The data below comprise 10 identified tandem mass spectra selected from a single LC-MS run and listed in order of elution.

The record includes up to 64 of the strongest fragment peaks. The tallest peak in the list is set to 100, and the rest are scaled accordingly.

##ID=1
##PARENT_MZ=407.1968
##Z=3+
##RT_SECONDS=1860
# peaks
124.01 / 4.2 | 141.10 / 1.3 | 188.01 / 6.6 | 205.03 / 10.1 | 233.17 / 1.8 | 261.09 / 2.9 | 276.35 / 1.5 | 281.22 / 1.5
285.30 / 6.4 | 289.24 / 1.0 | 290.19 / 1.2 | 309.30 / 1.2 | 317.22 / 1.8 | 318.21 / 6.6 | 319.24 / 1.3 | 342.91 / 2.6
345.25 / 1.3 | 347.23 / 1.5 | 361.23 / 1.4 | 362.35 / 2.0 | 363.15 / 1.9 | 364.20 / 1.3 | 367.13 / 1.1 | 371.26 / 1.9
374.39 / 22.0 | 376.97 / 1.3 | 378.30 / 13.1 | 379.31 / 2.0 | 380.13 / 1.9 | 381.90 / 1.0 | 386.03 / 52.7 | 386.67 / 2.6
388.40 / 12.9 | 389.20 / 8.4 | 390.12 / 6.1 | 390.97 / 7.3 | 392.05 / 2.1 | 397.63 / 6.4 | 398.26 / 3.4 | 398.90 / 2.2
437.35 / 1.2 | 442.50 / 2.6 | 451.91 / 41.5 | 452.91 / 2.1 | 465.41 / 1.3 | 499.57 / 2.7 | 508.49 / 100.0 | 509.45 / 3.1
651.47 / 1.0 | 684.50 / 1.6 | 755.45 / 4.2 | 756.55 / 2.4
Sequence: GM[Oxidation]LFADDHVAK (confidence 0.99)
Formula: C53H82N14O17S | Calculated monoisotopic mass: 1218.5703 Da | Measured neutral mass: 1218.569 Da
Assignments: y9^2 508.49 | y8^2 451.91 | y7^2 378.30 | y10^3 388.40 | b2 205.03 | b3 318.21 | y5^2 285.30 | y7 755.45 | y6^2 342.91 | y7 iso1 756.55

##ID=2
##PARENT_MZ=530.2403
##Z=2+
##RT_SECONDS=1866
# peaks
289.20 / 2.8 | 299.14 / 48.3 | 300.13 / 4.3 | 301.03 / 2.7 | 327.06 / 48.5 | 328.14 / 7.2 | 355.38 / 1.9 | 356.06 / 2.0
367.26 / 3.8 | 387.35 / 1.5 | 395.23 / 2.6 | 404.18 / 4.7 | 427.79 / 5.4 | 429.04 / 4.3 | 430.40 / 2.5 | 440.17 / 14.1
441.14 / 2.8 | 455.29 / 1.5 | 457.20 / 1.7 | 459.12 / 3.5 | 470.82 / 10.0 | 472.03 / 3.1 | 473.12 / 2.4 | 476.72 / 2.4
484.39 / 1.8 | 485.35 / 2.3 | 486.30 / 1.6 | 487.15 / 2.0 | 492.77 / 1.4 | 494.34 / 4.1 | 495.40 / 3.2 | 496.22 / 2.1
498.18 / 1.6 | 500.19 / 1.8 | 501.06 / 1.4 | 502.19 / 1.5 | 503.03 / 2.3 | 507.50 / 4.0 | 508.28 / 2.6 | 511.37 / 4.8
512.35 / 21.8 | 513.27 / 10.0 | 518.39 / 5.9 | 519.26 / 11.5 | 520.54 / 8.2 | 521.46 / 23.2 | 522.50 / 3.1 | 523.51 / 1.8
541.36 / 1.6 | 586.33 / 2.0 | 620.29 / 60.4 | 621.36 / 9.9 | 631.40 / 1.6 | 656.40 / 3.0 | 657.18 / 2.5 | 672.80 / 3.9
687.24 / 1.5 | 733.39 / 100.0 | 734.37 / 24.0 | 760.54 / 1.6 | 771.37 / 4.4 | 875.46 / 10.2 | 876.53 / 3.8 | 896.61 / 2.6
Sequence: YYITDDNR (confidence 0.99)
Formula: C46H66N12O17 | Calculated monoisotopic mass: 1058.4669 Da | Measured neutral mass: 1058.466 Da
Assignments: y6 733.39 | y5 620.29 | b2 327.06 | a2 299.14 | y6 iso1 734.37 | parent-H2O^2 521.46 | b3 440.17 | y4 519.26 | y5 iso1 621.36 | y3 404.18 | b6 771.37 | y6^2 367.26 | b5 656.40 | b3 iso1 441.14 | y2 289.20

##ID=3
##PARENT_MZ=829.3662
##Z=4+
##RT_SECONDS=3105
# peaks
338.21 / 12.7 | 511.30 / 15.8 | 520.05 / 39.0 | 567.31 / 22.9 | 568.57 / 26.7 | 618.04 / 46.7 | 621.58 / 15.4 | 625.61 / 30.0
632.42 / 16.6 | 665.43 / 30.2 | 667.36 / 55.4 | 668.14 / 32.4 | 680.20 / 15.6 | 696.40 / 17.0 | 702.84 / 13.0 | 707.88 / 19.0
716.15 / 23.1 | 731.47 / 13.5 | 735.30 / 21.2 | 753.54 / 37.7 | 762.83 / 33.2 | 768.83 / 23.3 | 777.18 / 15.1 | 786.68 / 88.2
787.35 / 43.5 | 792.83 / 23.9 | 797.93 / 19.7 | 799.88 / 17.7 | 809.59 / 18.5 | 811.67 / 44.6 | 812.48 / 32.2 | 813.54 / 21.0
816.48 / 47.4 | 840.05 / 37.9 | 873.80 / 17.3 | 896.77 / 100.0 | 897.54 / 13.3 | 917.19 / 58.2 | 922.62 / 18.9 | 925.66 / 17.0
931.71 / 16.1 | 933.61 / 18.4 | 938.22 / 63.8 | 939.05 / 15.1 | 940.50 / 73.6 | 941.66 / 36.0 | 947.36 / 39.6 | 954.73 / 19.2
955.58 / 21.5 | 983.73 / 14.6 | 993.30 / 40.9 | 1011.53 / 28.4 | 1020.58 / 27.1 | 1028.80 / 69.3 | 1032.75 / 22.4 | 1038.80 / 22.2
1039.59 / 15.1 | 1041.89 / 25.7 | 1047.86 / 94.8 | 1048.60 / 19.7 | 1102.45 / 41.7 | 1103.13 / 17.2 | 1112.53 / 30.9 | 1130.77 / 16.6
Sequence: RVDHTDAENPVVTDEITYM[Oxidation]TADEEDNYR (confidence 0.99)
Formula: C137H208N38O56S | Calculated monoisotopic mass: 3313.4317 Da | Measured neutral mass: 3313.436 Da
Assignments: b16^2 896.77 | y7 940.50 | b18^2 1028.80 | b12^2 667.36 | b11^2 618.04 | b19^2 1102.45 | b17^2 947.36 | b9^2 520.05 | b15^2 840.05 | y7 iso1 941.66 | y9 1112.53 | y8 1011.53 | b10^2 568.57 | y4 567.31 | b19^3 735.30 | y5 696.40 | y2 338.21

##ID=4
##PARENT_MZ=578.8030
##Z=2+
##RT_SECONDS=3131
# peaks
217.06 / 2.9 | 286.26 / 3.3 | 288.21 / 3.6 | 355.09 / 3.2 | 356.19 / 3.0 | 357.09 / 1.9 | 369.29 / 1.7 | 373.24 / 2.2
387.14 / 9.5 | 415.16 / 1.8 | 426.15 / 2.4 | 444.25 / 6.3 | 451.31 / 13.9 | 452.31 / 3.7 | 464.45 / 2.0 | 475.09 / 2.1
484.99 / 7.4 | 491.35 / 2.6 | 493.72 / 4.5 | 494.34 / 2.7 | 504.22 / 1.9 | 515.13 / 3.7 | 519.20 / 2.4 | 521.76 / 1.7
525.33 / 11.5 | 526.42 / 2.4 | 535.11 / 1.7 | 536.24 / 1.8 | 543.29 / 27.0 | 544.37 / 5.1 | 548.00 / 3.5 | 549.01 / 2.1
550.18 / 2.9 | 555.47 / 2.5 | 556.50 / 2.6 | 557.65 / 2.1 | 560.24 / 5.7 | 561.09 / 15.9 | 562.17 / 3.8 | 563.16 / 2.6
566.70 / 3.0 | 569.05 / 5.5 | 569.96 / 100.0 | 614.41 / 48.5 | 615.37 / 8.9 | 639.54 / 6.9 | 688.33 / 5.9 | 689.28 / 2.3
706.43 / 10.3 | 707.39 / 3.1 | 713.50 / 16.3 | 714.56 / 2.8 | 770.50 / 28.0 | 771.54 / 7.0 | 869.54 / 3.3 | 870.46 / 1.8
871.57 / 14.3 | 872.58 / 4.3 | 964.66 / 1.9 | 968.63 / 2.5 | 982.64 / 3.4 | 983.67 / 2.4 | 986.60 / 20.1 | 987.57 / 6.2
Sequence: GLDTGVYYLR (confidence 0.99)
Formula: C53H81N13O16 | Calculated monoisotopic mass: 1155.5924 Da | Measured neutral mass: 1155.591 Da
Assignments: parent-H2O^2 569.96 | y4 614.41 | y6 770.50 | b6 543.29 | y8 986.60 | y5 713.50 | y7 871.57 | y3 451.31 | b6-H2O 525.33 | b7 706.43 | b4 387.14 | y4 iso1 615.37 | y6 iso1 771.54 | b5 444.25 | y8 iso1 987.57 | b7-H2O 688.33 | b6 iso1 544.37 | y7 iso1 872.58 | y3 iso1 452.31 | y2 288.21 | b9 982.64 | b8 869.54 | b3 286.26 | b7 iso1 707.39 | y5 iso1 714.56 | y8-H2O 968.63 | b9 iso1 983.67 | b6-H2O iso1 526.42 | b7-H2O iso1 689.28 | b8 iso1 870.46 | b4-H2O 369.29

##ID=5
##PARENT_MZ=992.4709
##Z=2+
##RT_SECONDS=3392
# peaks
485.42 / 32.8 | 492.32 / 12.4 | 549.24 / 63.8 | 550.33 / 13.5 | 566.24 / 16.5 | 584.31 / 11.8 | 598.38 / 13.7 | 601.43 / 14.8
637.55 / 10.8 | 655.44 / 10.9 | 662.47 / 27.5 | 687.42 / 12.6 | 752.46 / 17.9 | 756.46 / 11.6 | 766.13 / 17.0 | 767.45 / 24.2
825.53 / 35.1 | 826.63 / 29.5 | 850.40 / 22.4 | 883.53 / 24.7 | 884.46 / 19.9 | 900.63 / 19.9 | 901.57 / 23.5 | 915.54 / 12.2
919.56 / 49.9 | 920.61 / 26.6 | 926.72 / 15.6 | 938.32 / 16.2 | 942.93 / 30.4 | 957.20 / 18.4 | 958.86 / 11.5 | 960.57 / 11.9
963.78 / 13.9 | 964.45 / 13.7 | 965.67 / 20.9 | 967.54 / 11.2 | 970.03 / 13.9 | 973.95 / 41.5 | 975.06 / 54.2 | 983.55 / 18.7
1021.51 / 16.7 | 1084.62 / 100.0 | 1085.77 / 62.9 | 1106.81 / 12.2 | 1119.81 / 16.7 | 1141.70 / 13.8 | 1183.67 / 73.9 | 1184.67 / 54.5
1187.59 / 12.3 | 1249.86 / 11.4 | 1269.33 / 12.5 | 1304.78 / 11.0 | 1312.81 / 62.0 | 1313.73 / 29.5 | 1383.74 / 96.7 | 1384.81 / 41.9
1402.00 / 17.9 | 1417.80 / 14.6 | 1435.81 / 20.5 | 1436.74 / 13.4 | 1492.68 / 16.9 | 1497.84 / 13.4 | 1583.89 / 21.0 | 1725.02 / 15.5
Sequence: NNGDSIAEVTGTYLGPTM[Oxidation]K (confidence 0.99)
Formula: C83H134N22O32S | Calculated monoisotopic mass: 1982.9255 Da | Measured neutral mass: 1982.927 Da
Assignments: y10 1084.62 | y13 1383.74 | y11 1183.67 | y5 549.24 | y10 iso1 1085.77 | y12 1312.81 | y11 iso1 1184.67 | y13 iso1 1384.81 | y7 825.53 | y12 iso1 1313.73 | y6 662.47 | b9-NH3 883.53 | y15 1583.89 | b14 1435.81 | b9 900.63 | b15 1492.68 | y18-H2O^2 or y8 926.72 | b6 601.43 | b14-H2O 1417.80 | y5 iso1 550.33 | b14 iso1 1436.74 | y4 492.32 | b6-NH3 584.31 | b7-NH3 655.44

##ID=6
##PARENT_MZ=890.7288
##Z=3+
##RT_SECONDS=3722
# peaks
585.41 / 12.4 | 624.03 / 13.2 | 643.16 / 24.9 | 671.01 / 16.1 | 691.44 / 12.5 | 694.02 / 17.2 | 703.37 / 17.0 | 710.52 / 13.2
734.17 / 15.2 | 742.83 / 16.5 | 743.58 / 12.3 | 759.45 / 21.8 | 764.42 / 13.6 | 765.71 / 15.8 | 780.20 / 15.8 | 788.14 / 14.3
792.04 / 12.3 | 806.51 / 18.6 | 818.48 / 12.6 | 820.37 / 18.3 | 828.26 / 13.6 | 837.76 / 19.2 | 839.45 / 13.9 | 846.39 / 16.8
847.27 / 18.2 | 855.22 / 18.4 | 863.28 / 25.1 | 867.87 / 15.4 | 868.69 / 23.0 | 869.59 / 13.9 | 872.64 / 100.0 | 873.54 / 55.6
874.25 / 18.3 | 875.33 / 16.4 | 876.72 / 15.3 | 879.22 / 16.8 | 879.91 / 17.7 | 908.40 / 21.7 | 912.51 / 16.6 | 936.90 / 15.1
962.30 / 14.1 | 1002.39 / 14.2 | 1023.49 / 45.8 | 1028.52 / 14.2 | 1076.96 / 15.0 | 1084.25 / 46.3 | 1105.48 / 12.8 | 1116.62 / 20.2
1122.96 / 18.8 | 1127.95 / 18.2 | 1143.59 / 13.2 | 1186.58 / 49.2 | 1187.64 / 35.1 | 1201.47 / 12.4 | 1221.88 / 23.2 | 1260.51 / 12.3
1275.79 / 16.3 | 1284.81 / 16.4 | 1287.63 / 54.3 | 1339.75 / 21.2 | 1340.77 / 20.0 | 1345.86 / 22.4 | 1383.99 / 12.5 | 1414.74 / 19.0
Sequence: IDSTSPVVKDIEVTYDEDDDGDDK (confidence 0.90)
Formula: C111H172N26O50 | Calculated monoisotopic mass: 2669.1716 Da | Measured neutral mass: 2669.165 Da
Assignments: y15^2 872.64 | y11 1287.63 | y10 1186.58 | y19^2 1084.25 | y9 1023.49 | y10 iso1 1187.64 | b12^2 643.16 | y22^2 1221.88 | y8 908.40 | y20^2 1127.95 | y12^2 694.02 | b12 1284.81 | b13 1383.99

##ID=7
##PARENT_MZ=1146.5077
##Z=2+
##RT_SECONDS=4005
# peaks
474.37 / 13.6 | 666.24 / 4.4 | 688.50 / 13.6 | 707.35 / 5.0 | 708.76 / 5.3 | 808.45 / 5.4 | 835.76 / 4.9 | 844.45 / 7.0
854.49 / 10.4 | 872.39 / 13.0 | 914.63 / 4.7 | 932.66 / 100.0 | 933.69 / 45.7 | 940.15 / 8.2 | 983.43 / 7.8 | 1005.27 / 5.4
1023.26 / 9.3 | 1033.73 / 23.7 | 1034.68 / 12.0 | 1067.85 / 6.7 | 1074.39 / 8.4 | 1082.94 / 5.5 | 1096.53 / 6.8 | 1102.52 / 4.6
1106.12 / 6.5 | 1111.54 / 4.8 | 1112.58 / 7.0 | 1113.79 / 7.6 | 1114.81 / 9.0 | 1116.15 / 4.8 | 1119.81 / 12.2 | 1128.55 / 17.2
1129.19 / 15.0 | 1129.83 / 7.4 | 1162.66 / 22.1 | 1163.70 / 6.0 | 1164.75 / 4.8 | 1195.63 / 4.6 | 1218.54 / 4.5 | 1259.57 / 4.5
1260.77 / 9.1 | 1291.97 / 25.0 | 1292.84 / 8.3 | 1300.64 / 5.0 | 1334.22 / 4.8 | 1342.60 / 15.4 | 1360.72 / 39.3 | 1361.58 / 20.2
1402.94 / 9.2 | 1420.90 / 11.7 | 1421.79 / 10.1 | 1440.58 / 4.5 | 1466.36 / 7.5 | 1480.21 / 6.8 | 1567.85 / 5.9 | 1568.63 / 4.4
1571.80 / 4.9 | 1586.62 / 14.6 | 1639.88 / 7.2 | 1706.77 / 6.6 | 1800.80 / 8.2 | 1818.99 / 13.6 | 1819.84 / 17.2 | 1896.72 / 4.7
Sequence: TM[Oxidation]FEEAM[Oxidation]EEETPFTIGELR (confidence 0.99)
Formula: C98H150N22O37S2 | Calculated monoisotopic mass: 2290.9974 Da | Measured neutral mass: 2291.001 Da
Assignments: y8 932.66 | y8 iso1 933.69 | b11 1360.72 | y11 1291.97 | y9 1033.73 | y10 1162.66 | b11 iso1 1361.58 | b15 iso1 1819.84 | b11-H2O 1342.60 | b13-H2O 1586.62 | y6 688.50 | b15 1818.99 | y4 474.37 | b7 872.39 | y9 iso1 1034.68 | y12 1420.90 | b7-H2O 854.49 | y12 iso1 1421.79 | y12-H2O 1402.94 | y11 iso1 1292.84 | y16-H2O^2 940.15 | b15-H2O 1800.80 | b8-H2O 983.43 | b9-H2O 1112.58 | a7 844.45 | y10 iso1 1163.70 | y13 1567.85 | b6-H2O 707.35 | y7 835.76 | y8-H2O 914.63 | a9 1102.52 | b10 1259.57

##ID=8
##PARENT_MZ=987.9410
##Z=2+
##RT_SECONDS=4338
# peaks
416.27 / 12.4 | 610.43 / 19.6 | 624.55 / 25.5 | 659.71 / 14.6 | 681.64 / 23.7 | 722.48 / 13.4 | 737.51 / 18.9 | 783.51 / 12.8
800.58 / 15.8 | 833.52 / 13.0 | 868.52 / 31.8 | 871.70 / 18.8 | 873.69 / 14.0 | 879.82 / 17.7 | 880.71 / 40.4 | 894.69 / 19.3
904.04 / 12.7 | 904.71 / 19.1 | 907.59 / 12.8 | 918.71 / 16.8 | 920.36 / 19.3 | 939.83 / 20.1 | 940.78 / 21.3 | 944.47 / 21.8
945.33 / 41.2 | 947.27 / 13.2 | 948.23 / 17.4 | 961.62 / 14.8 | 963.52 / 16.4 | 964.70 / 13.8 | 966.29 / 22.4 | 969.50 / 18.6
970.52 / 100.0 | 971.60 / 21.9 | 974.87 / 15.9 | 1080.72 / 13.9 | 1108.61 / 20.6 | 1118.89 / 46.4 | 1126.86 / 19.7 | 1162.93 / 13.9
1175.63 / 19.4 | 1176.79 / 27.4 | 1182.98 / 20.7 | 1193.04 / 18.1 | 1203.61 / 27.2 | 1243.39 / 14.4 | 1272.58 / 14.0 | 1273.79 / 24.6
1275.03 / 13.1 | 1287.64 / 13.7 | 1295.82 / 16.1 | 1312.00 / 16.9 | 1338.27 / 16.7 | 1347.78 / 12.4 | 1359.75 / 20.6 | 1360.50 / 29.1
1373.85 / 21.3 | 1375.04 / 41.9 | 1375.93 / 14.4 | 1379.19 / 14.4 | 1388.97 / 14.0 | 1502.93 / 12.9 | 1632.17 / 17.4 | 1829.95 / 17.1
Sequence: SEQEQTFEQMLNESFK (confidence 0.90)
Formula: C84H127N21O32S | Calculated monoisotopic mass: 1973.8677 Da | Measured neutral mass: 1973.867 Da
Assignments: y7 868.52 | y5 624.55 | y11 1373.85 | y9-NH3 1108.61 | y6 737.51 | b8-H2O 961.62 | y10 1272.58 | b7-NH3 833.52

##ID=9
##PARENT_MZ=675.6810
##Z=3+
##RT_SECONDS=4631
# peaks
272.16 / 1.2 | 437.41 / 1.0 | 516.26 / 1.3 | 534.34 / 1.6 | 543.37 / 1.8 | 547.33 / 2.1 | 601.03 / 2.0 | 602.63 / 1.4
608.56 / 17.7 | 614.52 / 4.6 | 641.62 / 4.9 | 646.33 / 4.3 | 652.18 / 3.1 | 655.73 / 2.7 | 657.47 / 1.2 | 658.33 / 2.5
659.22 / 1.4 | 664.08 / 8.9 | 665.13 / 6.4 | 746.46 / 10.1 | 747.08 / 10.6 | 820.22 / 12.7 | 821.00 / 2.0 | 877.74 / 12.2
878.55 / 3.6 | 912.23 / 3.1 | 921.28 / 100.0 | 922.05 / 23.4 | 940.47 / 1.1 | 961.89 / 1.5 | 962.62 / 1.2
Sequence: ALSDFYQDIVRDELNVK (confidence 0.99)
Formula: C90H141N23O30 | Calculated monoisotopic mass: 2024.0215 Da | Measured neutral mass: 2024.021 Da
Assignments: y15^2 921.28 | y15-H2O^3 608.56 | y13^2 820.22 | y14^2 877.74 | y12^2 746.46 | y15^3 614.52 | y16^3 652.18 | y13^3 547.33 | y10^2 601.03 | b8 940.47

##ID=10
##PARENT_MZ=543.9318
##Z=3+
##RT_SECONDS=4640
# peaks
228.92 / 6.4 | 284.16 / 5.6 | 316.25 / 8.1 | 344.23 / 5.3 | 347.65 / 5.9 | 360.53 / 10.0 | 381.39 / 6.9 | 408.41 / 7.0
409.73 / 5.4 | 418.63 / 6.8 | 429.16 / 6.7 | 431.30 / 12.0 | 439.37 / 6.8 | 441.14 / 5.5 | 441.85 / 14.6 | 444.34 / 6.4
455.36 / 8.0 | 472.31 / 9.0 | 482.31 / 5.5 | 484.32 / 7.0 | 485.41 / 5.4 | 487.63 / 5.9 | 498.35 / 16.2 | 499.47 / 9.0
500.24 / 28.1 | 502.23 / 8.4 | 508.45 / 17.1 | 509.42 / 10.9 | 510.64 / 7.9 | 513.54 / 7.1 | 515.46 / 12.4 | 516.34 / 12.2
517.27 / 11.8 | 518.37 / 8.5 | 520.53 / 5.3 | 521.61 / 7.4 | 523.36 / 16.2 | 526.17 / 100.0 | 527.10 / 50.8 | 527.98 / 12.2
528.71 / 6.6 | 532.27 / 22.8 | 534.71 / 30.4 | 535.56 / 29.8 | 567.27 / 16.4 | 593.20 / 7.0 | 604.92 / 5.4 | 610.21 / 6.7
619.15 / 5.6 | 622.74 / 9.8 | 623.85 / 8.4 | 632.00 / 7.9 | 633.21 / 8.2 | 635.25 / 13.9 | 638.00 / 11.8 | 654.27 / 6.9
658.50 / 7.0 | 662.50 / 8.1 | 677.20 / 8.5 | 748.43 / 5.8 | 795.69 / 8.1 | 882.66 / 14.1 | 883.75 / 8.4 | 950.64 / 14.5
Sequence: LYDQDISDIWSFK (confidence 0.90)
Formula: C76H108N16O24 | Calculated monoisotopic mass: 1628.7722 Da | Measured neutral mass: 1628.774 Da
Assignments: b9^2 532.27 | y4 567.27 | y8^2 498.35 | b9-H2O^2 523.36 | y7^2 441.85 | b8 950.64 | y7 882.66 | b5 635.25 | y7 iso1 883.75 | b4-H2O 502.23 | y5-H2O 662.50 | y3 381.39 | b6 748.43

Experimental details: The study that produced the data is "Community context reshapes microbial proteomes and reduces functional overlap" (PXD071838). The digestion used trypsin. Precursor fragmentation: CID. Fragment tolerance: 0.5 m/z.